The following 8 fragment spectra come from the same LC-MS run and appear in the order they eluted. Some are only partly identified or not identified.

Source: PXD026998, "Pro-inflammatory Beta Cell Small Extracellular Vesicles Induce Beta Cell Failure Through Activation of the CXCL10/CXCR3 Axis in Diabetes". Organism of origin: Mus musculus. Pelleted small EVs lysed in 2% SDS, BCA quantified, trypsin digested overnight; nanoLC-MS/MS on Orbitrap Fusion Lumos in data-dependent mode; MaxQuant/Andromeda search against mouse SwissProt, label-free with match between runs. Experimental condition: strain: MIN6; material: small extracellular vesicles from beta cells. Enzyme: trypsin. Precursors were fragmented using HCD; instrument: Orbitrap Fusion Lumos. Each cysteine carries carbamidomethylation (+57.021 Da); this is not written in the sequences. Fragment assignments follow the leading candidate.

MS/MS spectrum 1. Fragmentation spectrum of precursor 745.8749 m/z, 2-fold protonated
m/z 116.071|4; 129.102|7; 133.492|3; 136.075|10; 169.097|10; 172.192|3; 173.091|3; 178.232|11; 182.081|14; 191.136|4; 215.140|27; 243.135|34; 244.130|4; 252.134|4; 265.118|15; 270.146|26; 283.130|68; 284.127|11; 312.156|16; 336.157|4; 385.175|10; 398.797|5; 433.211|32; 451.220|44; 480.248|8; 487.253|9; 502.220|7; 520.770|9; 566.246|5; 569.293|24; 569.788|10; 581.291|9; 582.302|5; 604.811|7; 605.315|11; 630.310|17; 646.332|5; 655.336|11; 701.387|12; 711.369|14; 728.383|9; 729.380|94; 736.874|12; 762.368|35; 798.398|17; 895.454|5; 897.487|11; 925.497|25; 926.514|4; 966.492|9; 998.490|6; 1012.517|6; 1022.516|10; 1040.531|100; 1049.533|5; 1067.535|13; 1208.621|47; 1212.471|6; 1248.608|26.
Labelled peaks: imm. Y at 136.075; int(PA) at 169.097; int(AT) at 173.091; y1 at 182.081; a2 at 215.140; b2 at 243.135; int(DK) at 244.130; int(PAT-H2O) at 252.134; y2-H2O at 265.118; int(PAT) at 270.146; y2 at 283.130; int(DPA) at 284.127; int(PVD) at 312.156; y3-H2O at 336.157; int(DPAT) at 385.175; y4-H2O at 433.211; y4 at 451.220; int(PVDPA) at 480.248; b5 at 502.220; b10²⁺ at 520.770; y5 at 566.246; b11²⁺ at 569.293; int(PVDPAT) at 581.291; b12²⁺ at 604.811; b6 at 630.310; b13-H2O²⁺ at 646.332; b13²⁺ at 655.336; a7 at 701.387; b7-H2O at 711.369; b7 at 729.380; precursor-H2O²⁺ at 736.874; y7 at 762.368; b9 at 925.497; b10-H2O at 1022.516; b10 at 1040.531; b12 at 1208.621; y12 at 1248.608
Candidates:
1. IEGSDKVPVDPATY	secure
Monoisotopic mass: 1489.7300 Da; Taxon: Bos taurus; Specificity: one end was not made by the enzyme

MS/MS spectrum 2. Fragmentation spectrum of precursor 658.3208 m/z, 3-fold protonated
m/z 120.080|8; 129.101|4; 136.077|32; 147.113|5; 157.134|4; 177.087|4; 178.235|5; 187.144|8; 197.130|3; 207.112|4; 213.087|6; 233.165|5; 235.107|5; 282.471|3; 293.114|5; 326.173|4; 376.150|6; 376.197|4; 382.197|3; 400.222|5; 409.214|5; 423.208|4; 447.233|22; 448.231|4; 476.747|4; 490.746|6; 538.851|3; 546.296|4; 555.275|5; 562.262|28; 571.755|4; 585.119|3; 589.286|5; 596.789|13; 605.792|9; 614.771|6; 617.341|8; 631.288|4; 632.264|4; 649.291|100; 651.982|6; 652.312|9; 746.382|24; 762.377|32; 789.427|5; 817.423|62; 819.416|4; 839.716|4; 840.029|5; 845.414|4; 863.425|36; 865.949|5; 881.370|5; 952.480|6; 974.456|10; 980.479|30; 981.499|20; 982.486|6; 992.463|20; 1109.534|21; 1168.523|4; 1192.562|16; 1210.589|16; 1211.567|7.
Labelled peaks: imm. F at 120.080; imm. Y at 136.077; int(AY-CO) at 207.112; int(AY) at 235.107; int(YE) at 293.114; y3 at 376.197; b7²⁺ at 409.214; y8-H2O²⁺ at 423.208; y4 at 447.233; b8²⁺ at 490.746; b4 at 546.296; b9²⁺ at 555.275; y5 at 562.262; b10-H2O²⁺ at 596.789; b10²⁺ at 605.792; b5 at 617.341; y6-H2O at 631.288; y6-NH3 at 632.264; y6 at 649.291; precursor-H2O³⁺ at 651.982; precursor-NH3³⁺ at 652.312; b6 at 746.382; y7 at 762.377; a7 at 789.427; b7 at 817.423; y8-H2O at 845.414; y8 at 863.425; y9-H2O at 974.456; b8 at 980.479; y9 at 992.463; b9 at 1109.534; b10-H2O at 1192.562; b10 at 1210.589
Candidates:
1. FREIAEAYETLSDANSR picked at isotope +1	secure
Monoisotopic mass: 1970.9334 Da; Taxon: Mus musculus

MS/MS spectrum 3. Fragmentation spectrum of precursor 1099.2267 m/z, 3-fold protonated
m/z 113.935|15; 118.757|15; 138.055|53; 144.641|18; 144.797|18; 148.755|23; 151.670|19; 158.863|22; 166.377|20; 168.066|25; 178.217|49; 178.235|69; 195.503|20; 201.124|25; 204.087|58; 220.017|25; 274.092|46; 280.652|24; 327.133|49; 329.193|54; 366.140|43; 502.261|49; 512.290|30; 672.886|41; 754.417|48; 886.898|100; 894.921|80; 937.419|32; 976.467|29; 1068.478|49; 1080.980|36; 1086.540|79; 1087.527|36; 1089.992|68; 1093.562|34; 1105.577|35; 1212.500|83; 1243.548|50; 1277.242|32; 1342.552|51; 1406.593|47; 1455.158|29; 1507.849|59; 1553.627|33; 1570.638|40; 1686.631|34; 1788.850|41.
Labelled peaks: b2 at 201.124; int(PN[Deamidated]GG) at 327.133; b13²⁺ at 672.886; b14²⁺ at 754.417; y17²⁺ at 894.921; y18²⁺ at 976.467; y10 at 1086.540; precursor-NH3³⁺ at 1093.562; b21²⁺ at 1105.577; b14 at 1507.849; y17 at 1788.850
Candidates:
1. SIGIQKPVGHVDIYPN[Deamidated]GGTFQPGCNIGEAIR	outside chance
2. SIGIQKPVGHVDIYPN[Deamidated]GGTFQPGCNIGEALR	outside chance

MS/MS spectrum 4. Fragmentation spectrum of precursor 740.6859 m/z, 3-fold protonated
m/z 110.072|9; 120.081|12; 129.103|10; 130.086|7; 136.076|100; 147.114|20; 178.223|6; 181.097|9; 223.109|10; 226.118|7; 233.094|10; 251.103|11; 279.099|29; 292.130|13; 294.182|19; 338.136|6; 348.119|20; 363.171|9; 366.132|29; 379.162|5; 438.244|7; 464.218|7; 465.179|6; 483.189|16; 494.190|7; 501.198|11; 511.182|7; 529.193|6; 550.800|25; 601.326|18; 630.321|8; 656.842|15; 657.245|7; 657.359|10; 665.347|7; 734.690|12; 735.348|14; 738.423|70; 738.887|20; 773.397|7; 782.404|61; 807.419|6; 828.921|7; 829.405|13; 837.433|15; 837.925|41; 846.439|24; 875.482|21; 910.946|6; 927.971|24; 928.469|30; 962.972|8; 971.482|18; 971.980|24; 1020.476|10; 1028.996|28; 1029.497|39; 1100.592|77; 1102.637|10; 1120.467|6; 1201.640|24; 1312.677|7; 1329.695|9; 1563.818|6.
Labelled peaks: imm. H at 110.072; imm. F at 120.081; y1-H2O at 129.103; y1-NH3 at 130.086; imm. Y at 136.076; y1 at 147.114; int(PQ) at 226.118; a2 at 251.103; b2 at 279.099; int(YQ) at 292.130; y2 at 294.182; a3 at 338.136; b3-H2O at 348.119; b3 at 366.132; int(SYQ) at 379.162; y7²⁺ at 438.244; int(SFQT) at 464.218; int(N[Deamidated]SYQ) at 494.190; a4 at 501.198; b4-H2O at 511.182; b4 at 529.193; y9²⁺ at 550.800; y10²⁺ at 601.326; y11-NH3²⁺ at 656.842; y11²⁺ at 665.347; precursor-H2O³⁺ at 734.690; y6 at 738.423; y12²⁺ at 738.887; y13-H2O²⁺ at 773.397; y13²⁺ at 782.404; y14-H2O²⁺ at 837.433; y14-NH3²⁺ at 837.925; y14²⁺ at 846.439; y7 at 875.482; y15²⁺ at 927.971; y15²⁺ M+1 at 928.469; y16-NH3²⁺ at 962.972; y16²⁺ at 971.482; y16²⁺ M+1 at 971.980; y17-NH3²⁺ at 1020.476; y17²⁺ at 1028.996; y17²⁺ M+1 at 1029.497; y9 at 1100.592; b9 at 1120.467; y10 at 1201.640; y11-NH3 at 1312.677; y11 at 1329.695
Candidates:
1. YN[Deamidated]SYQSFQTPQHPSFLFK	secure
Monoisotopic mass: 2219.0324 Da; Taxon: Mus musculus

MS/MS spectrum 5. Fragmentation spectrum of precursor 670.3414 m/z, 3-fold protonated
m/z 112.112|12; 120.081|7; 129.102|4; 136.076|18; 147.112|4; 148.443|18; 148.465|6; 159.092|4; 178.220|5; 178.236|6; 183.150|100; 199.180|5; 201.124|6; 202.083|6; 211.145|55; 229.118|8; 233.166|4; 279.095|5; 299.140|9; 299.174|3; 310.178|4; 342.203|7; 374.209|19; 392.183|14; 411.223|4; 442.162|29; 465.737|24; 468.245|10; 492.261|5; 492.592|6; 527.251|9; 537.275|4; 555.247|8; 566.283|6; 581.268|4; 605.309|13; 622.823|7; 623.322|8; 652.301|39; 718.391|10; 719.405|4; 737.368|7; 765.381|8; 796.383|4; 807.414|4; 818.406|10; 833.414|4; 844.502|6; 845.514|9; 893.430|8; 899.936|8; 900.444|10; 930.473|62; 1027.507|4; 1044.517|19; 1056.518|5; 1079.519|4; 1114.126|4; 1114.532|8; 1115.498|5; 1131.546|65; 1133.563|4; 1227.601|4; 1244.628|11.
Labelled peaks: y1-H2O at 129.102; imm. Y at 136.076; y1 at 147.112; a2 at 183.150; int(IS) at 201.124; int(SN) at 202.083; b2 at 211.145; int(DL) at 229.118; y2 at 310.178; int(DLI) at 342.203; b3 at 374.209; int(YDL) at 392.183; y3 at 411.223; int(YYD) at 442.162; y8²⁺ at 465.737; y4 at 468.245; b4 at 537.275; int(LYYD) at 555.247; y10²⁺ at 566.283; y5 at 605.309; y11²⁺ at 622.823; y11²⁺ M+1 at 623.322; b5 at 652.301; y6 at 718.391; b6 at 765.381; y14²⁺ at 818.406; y7 at 833.414; y15²⁺ at 899.936; y15²⁺ M+1 at 900.444; y8 at 930.473; y9 at 1044.517; y10-NH3 at 1114.532; y10 at 1131.546; y11-NH3 at 1227.601; y11 at 1244.628
Candidates:
1. [Delta:H(2)C(2)]-ALYYDLISNPDIHGTYK	probable
Monoisotopic mass: 2007.9942 Da; Taxon: Bos taurus

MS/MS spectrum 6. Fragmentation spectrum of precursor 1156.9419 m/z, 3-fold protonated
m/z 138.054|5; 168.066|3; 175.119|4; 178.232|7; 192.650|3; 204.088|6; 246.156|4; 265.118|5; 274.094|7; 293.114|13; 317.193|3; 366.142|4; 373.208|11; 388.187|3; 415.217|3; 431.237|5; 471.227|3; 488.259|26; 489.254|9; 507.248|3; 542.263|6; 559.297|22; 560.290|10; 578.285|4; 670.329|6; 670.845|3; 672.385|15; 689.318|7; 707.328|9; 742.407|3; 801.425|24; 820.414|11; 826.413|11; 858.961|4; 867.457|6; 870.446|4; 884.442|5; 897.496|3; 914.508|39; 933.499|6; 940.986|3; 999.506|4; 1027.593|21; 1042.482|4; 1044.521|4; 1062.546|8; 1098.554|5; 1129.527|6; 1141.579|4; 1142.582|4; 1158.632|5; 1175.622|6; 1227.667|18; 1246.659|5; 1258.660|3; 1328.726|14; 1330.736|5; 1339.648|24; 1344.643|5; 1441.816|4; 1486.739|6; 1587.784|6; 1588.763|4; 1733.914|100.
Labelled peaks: y1 at 175.119; y2 at 246.156; int(EY-CO) at 265.118; int(EY) at 293.114; y3 at 317.193; int(LTAE) at 415.217; y4 at 431.237; y5-NH3 at 471.227; y5 at 488.259; int(EYLT) at 507.248; y6-NH3 at 542.263; y6 at 559.297; y7 at 672.385; y8 at 801.425; y16-NH3²⁺ at 858.961; y16²⁺ at 867.457; y9-NH3 at 897.496; y9 at 914.508; y10 at 1027.593; b20-NH3²⁺ at 1062.546; y12 at 1227.667; y13 at 1328.726; y14 at 1441.816; y16 at 1733.914
Candidates:
1. YAERVGAGAPVYM[Oxidation]AAVLEYLTAEILELAGNAAR	probable
Monoisotopic mass: 3467.7759 Da; Specificity: one end was not made by the enzyme

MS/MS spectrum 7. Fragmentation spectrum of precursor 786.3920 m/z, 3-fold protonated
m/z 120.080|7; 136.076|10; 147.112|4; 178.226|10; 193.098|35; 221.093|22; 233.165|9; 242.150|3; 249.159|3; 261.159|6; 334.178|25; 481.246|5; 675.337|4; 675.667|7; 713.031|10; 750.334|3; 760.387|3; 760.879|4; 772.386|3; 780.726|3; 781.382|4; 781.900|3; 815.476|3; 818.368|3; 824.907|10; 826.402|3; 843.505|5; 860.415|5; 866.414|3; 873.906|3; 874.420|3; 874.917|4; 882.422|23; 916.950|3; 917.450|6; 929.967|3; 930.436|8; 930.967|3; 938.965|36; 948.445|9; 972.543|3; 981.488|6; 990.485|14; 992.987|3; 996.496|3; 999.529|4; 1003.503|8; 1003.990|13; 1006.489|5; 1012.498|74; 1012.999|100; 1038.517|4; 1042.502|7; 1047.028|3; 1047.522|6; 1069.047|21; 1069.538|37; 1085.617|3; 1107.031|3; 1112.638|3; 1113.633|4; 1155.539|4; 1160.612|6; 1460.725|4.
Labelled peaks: -
Candidates: unassigned

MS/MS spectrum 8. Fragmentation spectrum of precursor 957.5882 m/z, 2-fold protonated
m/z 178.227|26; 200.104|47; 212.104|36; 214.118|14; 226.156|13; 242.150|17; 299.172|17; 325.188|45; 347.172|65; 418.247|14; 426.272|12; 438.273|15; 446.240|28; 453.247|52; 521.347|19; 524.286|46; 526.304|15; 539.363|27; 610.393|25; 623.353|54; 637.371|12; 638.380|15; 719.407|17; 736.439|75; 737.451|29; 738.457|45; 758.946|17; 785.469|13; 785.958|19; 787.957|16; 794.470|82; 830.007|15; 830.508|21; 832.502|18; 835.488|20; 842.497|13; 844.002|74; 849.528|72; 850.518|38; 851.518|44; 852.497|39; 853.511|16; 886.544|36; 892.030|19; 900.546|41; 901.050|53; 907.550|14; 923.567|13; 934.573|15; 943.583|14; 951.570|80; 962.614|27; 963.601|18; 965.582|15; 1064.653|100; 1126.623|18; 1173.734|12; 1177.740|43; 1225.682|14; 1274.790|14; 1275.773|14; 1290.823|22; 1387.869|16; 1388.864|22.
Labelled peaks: b3-H2O at 325.188; a6 at 610.393; b6 at 638.380; y6-H2O at 719.407; b7 at 737.451; b7 M+1 at 738.457; y17-NH3²⁺ at 892.030; y17²⁺ at 900.546; y17²⁺ M+1 at 901.050; b9 at 907.550; y12 at 1275.773
Candidates:
1. ITQPVVVVAIVGLYRTGK picked at isotope +1	outside chance